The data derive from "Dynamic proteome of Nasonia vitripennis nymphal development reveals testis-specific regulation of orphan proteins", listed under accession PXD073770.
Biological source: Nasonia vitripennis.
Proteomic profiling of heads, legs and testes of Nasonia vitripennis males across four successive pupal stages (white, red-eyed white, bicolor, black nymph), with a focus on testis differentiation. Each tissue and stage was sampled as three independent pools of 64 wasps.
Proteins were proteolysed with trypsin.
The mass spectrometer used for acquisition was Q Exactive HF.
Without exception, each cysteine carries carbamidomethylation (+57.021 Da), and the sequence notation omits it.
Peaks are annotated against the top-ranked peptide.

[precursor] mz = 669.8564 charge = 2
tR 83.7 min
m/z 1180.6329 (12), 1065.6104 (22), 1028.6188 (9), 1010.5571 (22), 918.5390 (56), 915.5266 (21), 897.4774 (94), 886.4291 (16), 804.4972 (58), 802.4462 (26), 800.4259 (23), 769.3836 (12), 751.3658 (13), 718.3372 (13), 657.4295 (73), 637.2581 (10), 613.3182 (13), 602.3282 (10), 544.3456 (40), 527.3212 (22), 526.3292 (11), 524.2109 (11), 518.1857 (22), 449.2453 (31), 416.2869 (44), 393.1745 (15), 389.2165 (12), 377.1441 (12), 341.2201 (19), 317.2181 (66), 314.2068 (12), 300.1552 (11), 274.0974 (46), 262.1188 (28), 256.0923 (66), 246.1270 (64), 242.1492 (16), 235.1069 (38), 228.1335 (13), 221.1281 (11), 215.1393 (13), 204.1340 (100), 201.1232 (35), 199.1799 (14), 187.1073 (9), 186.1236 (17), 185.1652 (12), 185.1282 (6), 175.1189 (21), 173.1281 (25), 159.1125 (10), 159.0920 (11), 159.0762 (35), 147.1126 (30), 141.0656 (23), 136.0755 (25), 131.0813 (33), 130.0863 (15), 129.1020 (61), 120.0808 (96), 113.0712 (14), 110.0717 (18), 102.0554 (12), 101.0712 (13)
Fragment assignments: y1 at 147.1126; y2 at 204.1340; y3 at 317.2181; y4 at 416.2869; y5 at 544.3456; y6 at 657.4295; y7 at 804.4972; y8 at 918.5390; y9 at 1065.6104; y10 at 1180.6329; b2 at 159.0762; y1-18 at 129.1020; y1-17 at 130.0863; y2-18 at 186.1236; y2-17 at 187.1073; y5-17 at 527.3212; b2-18 at 141.0656; b3-18 at 256.0923; b5-17 at 518.1857; a2 at 131.0813; int(QV) at 228.1335; int(LQ) at 242.1492; int(FN) at 262.1188; int(LQV) at 341.2201; int(DFN) at 377.1441; int(FLQ) at 389.2165; int(DFNF) at 524.2109; Q immonium at 101.0712; F immonium at 120.0808
Call: ASDFNFLQVLGK
Confidence: very high
Mods: none
Elemental formula: C62H95N15O18
Theoretical neutral mass: 1337.6980 Da
Precursor mass error: +0.2 ppm
Cleavages seen: 10 of 11
Protein match: Protein kinase C (100116629, A0A7M7LQG2)
Location: 342-353
Precursor neutral mass: 1337.698 Da
Residues the ladder does not order: A1-S2
Likely also present: CLIEALDAILPPSRPTDK, 3+, precursor 670.36. Ions: y7 at 800.4259; b8 at 886.4291; y8 at 897.4774; y9 at 1010.5571